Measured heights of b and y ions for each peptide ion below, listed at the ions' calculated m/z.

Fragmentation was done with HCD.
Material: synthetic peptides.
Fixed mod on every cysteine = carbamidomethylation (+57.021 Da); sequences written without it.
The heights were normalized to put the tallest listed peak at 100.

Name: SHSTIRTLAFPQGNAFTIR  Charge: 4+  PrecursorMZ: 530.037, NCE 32
175.119	18	y(1)
225.098	30	b(2)
268.663	4	y(4)++
288.203	8	y(2)
389.251	42	y(3)
392.209	3	b(7)++
448.751	16	b(8)++
466.249	3	b(13)+++
484.270	76	b(9)++
502.270	10	y(9)++
527.943	5	b(15)+++
536.319	51	y(4)
557.804	100	b(10)++
606.330	14	b(11)++
607.356	32	y(5)
670.359	7	b(12)++
682.363	3	b(6)
698.870	5	b(13)++
721.399	13	y(6)
778.421	45	y(7)
906.479	6	y(8)
967.532	26	b(9)
1114.600	32	b(10)

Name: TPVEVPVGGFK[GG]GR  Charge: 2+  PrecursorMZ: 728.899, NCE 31
199.108	5	b(2)
298.176	7	b(3)
427.219	32	b(4)
466.259	6	y(8)++
515.793	2	y(9)++
526.287	16	b(5)
678.368	4	y(5)
735.390	7	y(6)
834.458	3	y(7)
931.511	100	y(8)
1030.579	11	y(9)
1159.622	9	y(10)
1258.690	4	y(11)

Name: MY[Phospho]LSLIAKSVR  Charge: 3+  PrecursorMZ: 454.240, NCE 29
175.119	17	y(1)
337.221	8	y(6)++
361.219	46	y(3)
375.077	24	b(2)
393.763	8	y(7)++
437.279	29	y(8)++
489.314	45	y(4)
493.821	34	y(9)++
560.352	100	y(5)
575.194	10	b(4)
615.336	45	y(10)++
673.436	27	y(6)
688.278	9	b(5)
786.520	7	y(7)
873.552	11	y(8)

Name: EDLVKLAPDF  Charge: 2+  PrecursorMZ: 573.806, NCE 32
166.086	74	y(1)
245.077	57	b(2)
281.113	22	y(2)
358.161	42	b(3)
378.166	100	y(3)
449.203	22	y(4)
457.229	14	b(4)
690.382	60	y(6)
698.408	20	b(6)
769.445	33	b(7)
789.451	20	y(7)
981.525	18	b(9)

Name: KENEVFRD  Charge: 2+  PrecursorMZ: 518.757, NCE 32
258.145	7	b(2)
437.214	14	y(3)
452.238	5	b(7)++
536.283	21	y(4)
665.325	20	y(5)
779.368	82	y(6)
908.411	100	y(7)

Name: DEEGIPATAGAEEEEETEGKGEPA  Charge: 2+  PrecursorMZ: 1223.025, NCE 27
187.108	33	y(2)
245.077	25	b(2)
374.119	11	b(3)
431.141	89	b(4)
501.267	2	y(5)
544.225	31	b(5)
558.288	12	y(6)
641.278	2	b(6)
687.331	4	y(7)
712.315	3	b(7)
788.378	9	y(8)
813.362	4	b(8)
884.400	5	b(9)
917.421	4	y(9)
941.421	2	b(10)
951.416	100	y(19)++
1007.958	4	y(20)++
1012.458	2	b(11)
1046.464	4	y(10)
1175.506	4	y(11)
1304.549	3	y(12)
1433.591	2	y(13)
1561.650	3	y(15)

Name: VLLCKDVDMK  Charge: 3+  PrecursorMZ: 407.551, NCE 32
147.113	100	y(1)
213.160	17	b(2)
278.153	100	y(2)
368.189	2	y(6)++
393.180	13	y(3)
448.204	28	y(7)++
492.249	17	y(4)
504.746	14	y(8)++
561.288	5	y(9)++
607.276	27	y(5)
729.396	4	b(6)
735.371	35	y(6)
895.401	30	y(7)
1008.485	4	y(8)

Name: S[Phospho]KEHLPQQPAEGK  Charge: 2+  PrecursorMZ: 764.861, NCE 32
147.113	2	y(1)
204.134	17	y(2)
296.101	1	b(2)
315.166	6	y(6)++
333.177	7	y(3)
404.214	4	y(4)
425.143	2	b(3)
484.264	1	y(9)++
501.267	46	y(5)
552.793	13	y(10)++
562.202	2	b(4)
617.315	4	y(11)++
629.325	4	y(6)
681.362	4	y(12)++
757.384	1	y(7)
854.437	100	y(8)
900.398	2	b(7)
967.521	15	y(9)
1028.456	5	b(8)
1104.580	22	y(10)
1233.622	7	y(11)
1325.589	2	b(11)

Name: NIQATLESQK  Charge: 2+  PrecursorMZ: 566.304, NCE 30
147.113	9	y(1)
228.134	29	b(2)
275.171	3	y(2)
356.193	13	b(3)
362.203	19	y(3)
427.230	6	b(4)
452.740	4	y(8)++
491.246	18	y(4)
509.282	7	y(9)++
604.330	15	y(5)
705.378	30	y(6)
776.415	62	y(7)
904.473	100	y(8)
1017.557	3	y(9)

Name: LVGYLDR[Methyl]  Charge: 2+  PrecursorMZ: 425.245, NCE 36
189.135	56	y(1)
213.160	12	b(2)
270.181	3	b(3)
304.162	5	y(2)
417.246	11	y(3)
580.309	7	y(4)
637.330	100	y(5)
736.399	16	y(6)

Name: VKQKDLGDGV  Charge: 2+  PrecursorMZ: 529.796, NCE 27
118.086	8	y(1)
175.108	14	y(2)
228.171	32	b(2)
290.135	5	y(3)
347.156	6	y(4)
356.229	10	b(3)
416.214	7	y(8)++
442.745	33	b(8)++
460.240	12	y(5)
471.256	17	b(9)++
480.261	78	y(9)++
484.324	9	b(4)
575.267	7	y(6)
599.351	11	b(5)
703.362	26	y(7)
712.435	12	b(6)
769.457	7	b(7)
831.421	100	y(8)
884.484	19	b(8)
941.505	14	b(9)
959.516	6	y(9)

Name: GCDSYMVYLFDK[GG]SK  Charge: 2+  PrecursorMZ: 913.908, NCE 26
218.059	9	b(2)
234.145	5	y(2)
333.086	8	b(3)
420.118	9	b(4)
476.283	13	y(3)
583.182	12	b(5)
591.310	16	y(4)
714.222	12	b(6)
738.378	36	y(5)
813.291	20	b(7)
851.462	40	y(6)
1014.525	100	y(7)
1089.438	8	b(9)
1113.594	52	y(8)
1244.634	51	y(9)
1407.698	12	y(10)
1494.730	9	y(11)
1609.757	5	y(12)